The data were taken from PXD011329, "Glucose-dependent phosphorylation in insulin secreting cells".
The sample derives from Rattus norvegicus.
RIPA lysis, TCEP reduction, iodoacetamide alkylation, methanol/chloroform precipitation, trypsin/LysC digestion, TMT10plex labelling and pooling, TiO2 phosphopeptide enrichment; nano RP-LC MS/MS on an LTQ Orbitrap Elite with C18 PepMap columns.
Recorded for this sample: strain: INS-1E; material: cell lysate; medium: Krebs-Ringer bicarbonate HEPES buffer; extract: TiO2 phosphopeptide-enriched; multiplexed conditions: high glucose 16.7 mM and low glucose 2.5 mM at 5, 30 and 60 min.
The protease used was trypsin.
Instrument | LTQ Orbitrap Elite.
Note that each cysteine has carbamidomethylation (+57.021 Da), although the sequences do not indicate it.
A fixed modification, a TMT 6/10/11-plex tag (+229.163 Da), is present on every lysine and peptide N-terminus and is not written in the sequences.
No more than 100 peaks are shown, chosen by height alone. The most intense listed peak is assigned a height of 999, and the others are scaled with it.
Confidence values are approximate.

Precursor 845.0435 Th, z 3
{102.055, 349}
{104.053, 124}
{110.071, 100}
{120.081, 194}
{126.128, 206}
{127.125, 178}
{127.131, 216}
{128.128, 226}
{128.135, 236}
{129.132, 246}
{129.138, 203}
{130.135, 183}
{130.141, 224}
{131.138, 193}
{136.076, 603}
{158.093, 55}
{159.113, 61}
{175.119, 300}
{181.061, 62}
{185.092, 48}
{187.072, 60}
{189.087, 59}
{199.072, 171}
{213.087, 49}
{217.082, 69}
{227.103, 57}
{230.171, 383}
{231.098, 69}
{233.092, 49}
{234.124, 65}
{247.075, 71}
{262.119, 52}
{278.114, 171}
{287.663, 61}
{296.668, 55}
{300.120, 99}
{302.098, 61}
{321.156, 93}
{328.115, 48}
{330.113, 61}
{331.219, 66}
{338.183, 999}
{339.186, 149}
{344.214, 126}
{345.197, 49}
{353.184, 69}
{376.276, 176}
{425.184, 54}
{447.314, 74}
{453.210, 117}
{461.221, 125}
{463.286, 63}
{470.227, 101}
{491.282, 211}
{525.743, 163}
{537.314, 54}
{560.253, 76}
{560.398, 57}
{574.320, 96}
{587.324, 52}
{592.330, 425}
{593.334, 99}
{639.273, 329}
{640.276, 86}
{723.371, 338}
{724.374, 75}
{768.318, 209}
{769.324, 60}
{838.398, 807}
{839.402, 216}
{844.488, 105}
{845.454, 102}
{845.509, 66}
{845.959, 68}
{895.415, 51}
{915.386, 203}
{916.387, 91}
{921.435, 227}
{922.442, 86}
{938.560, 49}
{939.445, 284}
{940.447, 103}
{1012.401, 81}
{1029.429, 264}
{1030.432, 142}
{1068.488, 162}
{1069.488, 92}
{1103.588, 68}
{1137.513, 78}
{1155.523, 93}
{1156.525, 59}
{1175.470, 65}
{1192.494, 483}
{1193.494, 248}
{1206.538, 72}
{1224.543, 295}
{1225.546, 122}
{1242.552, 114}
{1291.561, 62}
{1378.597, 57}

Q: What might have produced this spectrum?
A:
- NFTMDTESSVYNFEGEDYR | 99%

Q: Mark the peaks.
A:
175.12: y1 +R
338.18: y2 +Y
453.21: y3 +D
639.27: y5 +GE
768.32: y6 +E
915.39: y7 +F
1029.43: y8 +N
1192.49: y9 +Y
1291.56: y10 +V
1378.60: y11 +S
344.21: b1 +N
491.28: b2 +F
592.33: b3 +T
723.37: b4 +M
838.40: b5 +D
939.45: b6 +T
1068.49: b7 +E
1155.52: b8 +S
1242.55: b9 +S
158.09: y1-NH3
321.16: y2-NH3
1012.40: y8-NH3
1175.47: y9-NH3
574.32: b3-H2O
921.44: b6-H2O
1137.51: b8-H2O
1224.54: b9-H2O
463.29: a2
187.07: int EG
189.09: int DT-CO
199.07: int DT-H2O
213.09: int TE-H2O
217.08: int DT
231.10: int TE
234.12: int NF-CO
247.08: int MD
262.12: int NF
278.11: int YN
302.10: int GED
425.18: int YNF
102.06: imm. E
104.05: imm. M
120.08: imm. F
136.08: imm. Y
230.17: intact tag
126.13: reporter
127.13: reporter
127.13: reporter
128.13: reporter
128.14: reporter
129.13: reporter
129.14: reporter
130.14: reporter
130.14: reporter
131.14: reporter
339.19: y2 iso1
593.33: b3 iso1
640.28: y5 iso1
724.37: b4 iso1
769.32: y6 iso1
839.40: b5 iso1
916.39: y7 iso1
922.44: b6-H2O iso1
940.45: b6 iso1
1030.43: y8 iso1
1069.49: b7 iso1
1156.53: b8 iso1
1193.49: y9 iso1
1225.55: b9-H2O iso1

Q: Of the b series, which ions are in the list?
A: b1, b2, b3, b4, b5, b6, b7, b8 and b9.

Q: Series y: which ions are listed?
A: y1, y2, y3, y5, y6, y7, y8, y9, y10 and y11.

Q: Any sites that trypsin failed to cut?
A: Missed sites: 0.

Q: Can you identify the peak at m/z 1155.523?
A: Ion b8 is the peak at m/z 1155.523: the first 8 residues (NFTMDTES), charge 1+.